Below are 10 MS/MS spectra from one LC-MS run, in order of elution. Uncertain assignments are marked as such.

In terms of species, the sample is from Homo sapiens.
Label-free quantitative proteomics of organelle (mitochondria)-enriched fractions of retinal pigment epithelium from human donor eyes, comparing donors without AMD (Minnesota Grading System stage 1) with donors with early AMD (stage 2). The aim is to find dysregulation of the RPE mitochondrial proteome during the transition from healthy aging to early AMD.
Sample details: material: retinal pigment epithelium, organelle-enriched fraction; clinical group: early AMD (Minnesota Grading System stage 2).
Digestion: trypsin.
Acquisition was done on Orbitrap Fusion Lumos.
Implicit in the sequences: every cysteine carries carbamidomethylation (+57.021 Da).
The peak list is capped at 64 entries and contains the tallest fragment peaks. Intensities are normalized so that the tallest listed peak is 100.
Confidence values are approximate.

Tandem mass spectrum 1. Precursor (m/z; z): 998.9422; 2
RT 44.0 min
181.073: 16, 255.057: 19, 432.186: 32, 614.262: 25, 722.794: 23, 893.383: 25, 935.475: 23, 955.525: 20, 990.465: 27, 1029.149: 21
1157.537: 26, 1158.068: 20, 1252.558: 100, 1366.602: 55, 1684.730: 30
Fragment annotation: y7+ 893.383 | y10+ 1252.558 | y11+ 1366.602 | b7-NH3+ 614.262 | internal NPGY 432.186
ID: AAGNPGYNPYVECQDSVR
Estimated probability: 0.60

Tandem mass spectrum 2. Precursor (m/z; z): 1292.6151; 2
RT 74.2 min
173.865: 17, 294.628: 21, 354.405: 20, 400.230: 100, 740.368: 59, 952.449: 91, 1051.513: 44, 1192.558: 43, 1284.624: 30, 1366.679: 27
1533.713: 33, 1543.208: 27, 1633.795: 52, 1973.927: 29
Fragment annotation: y3+ 400.230 | y7+ 740.368 | y9+ 952.449 | y10+ 1051.513 | y24++ 1192.558 | b16+ 1533.713
ID: SLPAGHGDTDGPISLDVPDGAPDPQR
Estimated probability: 0.90
Formula: C109H170N32O41

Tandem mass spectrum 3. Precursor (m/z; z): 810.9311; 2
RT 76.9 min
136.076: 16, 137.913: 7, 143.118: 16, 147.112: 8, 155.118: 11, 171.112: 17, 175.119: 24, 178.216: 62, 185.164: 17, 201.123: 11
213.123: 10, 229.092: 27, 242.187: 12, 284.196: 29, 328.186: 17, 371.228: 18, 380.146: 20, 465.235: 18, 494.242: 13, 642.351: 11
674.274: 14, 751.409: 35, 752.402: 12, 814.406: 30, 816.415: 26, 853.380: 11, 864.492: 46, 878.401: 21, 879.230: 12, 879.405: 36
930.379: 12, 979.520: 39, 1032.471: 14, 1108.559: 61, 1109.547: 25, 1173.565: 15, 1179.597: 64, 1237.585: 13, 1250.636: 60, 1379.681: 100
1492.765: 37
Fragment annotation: no assignments
ID: no confident match

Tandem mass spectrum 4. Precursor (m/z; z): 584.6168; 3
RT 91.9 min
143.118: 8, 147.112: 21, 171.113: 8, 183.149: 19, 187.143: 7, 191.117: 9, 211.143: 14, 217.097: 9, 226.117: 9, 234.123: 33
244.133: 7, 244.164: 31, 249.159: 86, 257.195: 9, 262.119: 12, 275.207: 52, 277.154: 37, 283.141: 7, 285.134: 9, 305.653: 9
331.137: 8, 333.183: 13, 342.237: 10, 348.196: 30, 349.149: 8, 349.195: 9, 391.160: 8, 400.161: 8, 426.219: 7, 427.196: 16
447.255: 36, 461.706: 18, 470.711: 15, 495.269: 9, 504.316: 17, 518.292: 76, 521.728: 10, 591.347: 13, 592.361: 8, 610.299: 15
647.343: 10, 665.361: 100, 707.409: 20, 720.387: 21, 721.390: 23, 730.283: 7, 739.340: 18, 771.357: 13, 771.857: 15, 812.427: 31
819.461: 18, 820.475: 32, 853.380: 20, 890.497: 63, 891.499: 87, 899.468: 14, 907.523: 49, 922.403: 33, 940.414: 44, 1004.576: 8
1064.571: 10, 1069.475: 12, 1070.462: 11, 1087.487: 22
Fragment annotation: y1+ 147.112 | y2+ 275.207 | y4+ 447.255 | y5+ 518.292 | y6+ 665.361 | y6++ 333.183 | y7+ 812.427 | y8+ 899.468 | y13++ 771.357 | b2+ 211.143 | b4+ 495.269 | b5+ 610.299 | b5++ 305.653 | b6+ 739.340 | b7+ 853.380 | b7++ 427.196 | b8+ 940.414 | b8++ 470.711 | b9+ 1087.487 | y2-H2O+ 257.195 | y6-H2O+ 647.343 | b8-H2O+ 922.403 | b8-H2O++ 461.706 | b9-H2O+ 1069.475 | b9-NH3+ 1070.462 | a2+ 183.149 | internal HF 285.134 | internal NSF-H2O 331.137 | internal NSF 349.149 | internal FAGD 391.160 | internal HFD 400.161 | y13++ 13C 771.857
ID: PLHFDENSFFAGDKK
Estimated probability: 0.99
Formula: C81H114N20O24

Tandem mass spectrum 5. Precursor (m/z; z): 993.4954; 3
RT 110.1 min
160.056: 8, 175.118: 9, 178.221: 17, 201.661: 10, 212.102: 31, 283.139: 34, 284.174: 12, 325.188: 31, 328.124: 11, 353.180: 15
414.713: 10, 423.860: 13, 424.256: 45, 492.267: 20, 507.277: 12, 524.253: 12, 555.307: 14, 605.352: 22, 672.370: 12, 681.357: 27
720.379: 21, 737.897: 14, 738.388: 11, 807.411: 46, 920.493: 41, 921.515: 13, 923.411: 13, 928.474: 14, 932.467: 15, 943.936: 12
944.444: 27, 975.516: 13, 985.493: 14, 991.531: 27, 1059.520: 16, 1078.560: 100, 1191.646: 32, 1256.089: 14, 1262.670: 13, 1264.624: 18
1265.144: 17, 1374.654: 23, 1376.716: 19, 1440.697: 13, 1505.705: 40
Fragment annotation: y2+ 284.174 | y4+ 492.267 | y5+ 605.352 | y6+ 720.379 | y7+ 807.411 | y8+ 920.493 | y9+ 991.531 | y10+ 1078.560 | y11+ 1191.646 | y12+ 1262.670 | y13+ 1376.716 | b14+ 1374.654 | b15+ 1505.705 | internal PN 212.102 | internal PNA 283.139 | internal AD(-18.01)AL 353.180
ID: VAD(-18.01)ALTNAVAHVDDMPNALSALSDLHAHK
Estimated probability: 0.40
Also possible: VADALT(-18.01)NAVAHVDDMPNALSALSDLHAHK - 0.20; VADALTNAVAHVD(-18.01)DMPNALSALSDLHAHK - 0.10; VADALTNAVAHVDD(-18.01)MPNALSALSDLHAHK - 0.10
The peaks do not settle the modification site.

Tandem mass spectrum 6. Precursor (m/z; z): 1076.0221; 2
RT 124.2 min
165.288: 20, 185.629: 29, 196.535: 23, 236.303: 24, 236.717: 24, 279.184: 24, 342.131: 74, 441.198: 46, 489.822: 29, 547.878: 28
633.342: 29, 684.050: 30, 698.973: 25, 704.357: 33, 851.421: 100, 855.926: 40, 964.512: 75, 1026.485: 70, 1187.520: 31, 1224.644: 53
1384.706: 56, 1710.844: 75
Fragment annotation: y6+ 704.357 | y7+ 851.421 | y8+ 964.512 | y10+ 1224.644 | y11+ 1384.706 | y14+ 1710.844 | y14++ 855.926 | y17++ 1026.485 | b4+ 441.198 | b10+ 1187.520 | internal PED 342.131
ID: VPEDPTQCFLLFANQTE(+14.02)K
Estimated probability: 0.35

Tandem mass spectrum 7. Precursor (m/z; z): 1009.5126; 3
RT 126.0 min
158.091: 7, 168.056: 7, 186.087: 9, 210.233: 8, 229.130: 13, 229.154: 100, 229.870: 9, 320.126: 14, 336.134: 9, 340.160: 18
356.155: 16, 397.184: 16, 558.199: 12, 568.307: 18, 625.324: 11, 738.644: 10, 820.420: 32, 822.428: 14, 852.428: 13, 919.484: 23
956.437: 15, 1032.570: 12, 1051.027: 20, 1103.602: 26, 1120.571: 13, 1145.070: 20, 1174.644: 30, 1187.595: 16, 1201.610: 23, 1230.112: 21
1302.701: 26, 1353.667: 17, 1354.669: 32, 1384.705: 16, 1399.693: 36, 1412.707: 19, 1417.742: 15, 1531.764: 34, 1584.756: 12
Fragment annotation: y2+ 229.154 | y6+ 568.307 | y7+ 625.324 | b3+ 320.126 | b12+ 1412.707 | b15++ 852.428 | b20++ 1051.027 | b22++ 1145.070 | b23++ 1201.610 | b24++ 1230.112 | b28++ 1399.693 | a12+ 1384.705 | internal PGGQ 340.160
ID: GDFFPPERPQQLPHGLGGIGMGLGPGGQPI
Estimated probability: 0.90
Formula: C137H208N38O38S

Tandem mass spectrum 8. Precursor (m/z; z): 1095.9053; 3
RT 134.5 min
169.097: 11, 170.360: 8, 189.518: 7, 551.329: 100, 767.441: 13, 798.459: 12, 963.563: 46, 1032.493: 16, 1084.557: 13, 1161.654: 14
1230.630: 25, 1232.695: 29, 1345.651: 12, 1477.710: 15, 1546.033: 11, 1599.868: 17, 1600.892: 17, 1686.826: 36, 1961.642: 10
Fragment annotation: y5+ 551.329 | y11+ 1230.630 | y12+ 1345.651 | y15+ 1686.826 | b9+ 767.441 | b11+ 963.563 | b13+ 1161.654 | b14+ 1232.695 | b19+ 1599.868 | internal PA 169.097
ID: KPAAGLSAAPVPTAPAAGAPLMDFGNDFVPPAPR(+14.02)
Estimated probability: 0.35

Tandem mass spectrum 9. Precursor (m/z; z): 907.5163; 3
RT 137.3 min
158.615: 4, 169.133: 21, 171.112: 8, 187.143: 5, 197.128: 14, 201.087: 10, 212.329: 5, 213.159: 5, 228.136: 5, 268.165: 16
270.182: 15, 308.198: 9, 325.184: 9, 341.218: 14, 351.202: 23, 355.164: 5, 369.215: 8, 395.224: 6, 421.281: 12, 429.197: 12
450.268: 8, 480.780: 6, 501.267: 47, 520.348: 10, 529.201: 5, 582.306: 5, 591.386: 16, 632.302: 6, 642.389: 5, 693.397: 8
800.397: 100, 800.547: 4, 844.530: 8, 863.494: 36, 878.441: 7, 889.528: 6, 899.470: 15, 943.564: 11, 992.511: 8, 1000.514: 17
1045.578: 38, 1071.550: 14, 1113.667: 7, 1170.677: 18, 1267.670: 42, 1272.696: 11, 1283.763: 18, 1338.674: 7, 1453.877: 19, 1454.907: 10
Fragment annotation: y4+ 501.267 | y5+ 632.302 | y7+ 800.397 | y8+ 899.470 | y9+ 1000.514 | y10+ 1071.550 | y12+ 1267.670 | b2+ 171.112 | b3+ 270.182 | b4+ 341.218 | b9+ 863.494 | b12+ 1170.677 | b13+ 1283.763 | b15+ 1453.877 | internal PV-CO 169.133 | internal PV 197.128 | internal IV 213.159 | internal VQ 228.136 | internal VAP 268.165 | internal PPI 308.198 | internal PVQ 325.184 | internal PQE 355.164 | internal VAPT 369.215 | internal PPII 421.281 | internal PPIIV 520.348 | internal PPIIVA 591.386
ID: VAVAPTPVQPPIIVAPVATVPAMPQEK
Estimated probability: 0.99
Formula: C126H210N30O34S

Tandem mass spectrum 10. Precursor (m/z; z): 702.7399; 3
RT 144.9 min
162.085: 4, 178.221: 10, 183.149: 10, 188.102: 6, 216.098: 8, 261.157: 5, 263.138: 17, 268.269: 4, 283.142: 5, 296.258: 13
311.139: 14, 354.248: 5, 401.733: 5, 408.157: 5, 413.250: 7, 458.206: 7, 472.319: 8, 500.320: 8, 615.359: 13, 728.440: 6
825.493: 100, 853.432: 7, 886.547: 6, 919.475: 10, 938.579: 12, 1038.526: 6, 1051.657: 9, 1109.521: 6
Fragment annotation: y5+ 615.359 | y6+ 728.440 | y7+ 825.493 | y7++ 413.250 | y8+ 938.579 | y9+ 1051.657 | b2+ 216.098 | b11-NH3+ 1038.526 | a2+ 188.102
ID: NTMGPIGVTLALLPLLQQAR
Estimated probability: 0.90
Formula: C94H164N26O26S